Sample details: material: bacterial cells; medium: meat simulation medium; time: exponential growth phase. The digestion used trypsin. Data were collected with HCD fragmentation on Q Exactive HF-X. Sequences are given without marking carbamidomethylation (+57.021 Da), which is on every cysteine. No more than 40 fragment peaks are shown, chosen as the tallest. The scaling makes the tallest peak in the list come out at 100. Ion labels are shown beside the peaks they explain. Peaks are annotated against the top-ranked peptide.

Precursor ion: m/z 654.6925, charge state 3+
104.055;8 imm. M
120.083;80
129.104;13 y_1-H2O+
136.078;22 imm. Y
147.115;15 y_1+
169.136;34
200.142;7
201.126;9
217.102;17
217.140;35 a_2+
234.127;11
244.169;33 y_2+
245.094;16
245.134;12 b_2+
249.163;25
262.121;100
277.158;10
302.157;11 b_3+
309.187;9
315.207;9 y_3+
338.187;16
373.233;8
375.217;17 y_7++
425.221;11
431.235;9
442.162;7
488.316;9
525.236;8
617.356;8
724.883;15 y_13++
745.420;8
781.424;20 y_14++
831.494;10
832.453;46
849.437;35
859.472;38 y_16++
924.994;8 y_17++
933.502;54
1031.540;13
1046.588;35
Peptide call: LMGVISETRPELSAYAPK
Certainty: 99%
PTMs: none
Molecular formula: C87H144N22O27S
Precursor error: +13.5 ppm
Intensity explained: 30%
Bond coverage: 9 of 17
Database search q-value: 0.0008
Protein: Polyribonucleotide nucleotidyltransferase (pnp, A0A1D2KHP7)
Position in protein: 541-558
Stretches of unproven order: S6-E11, L12-Y15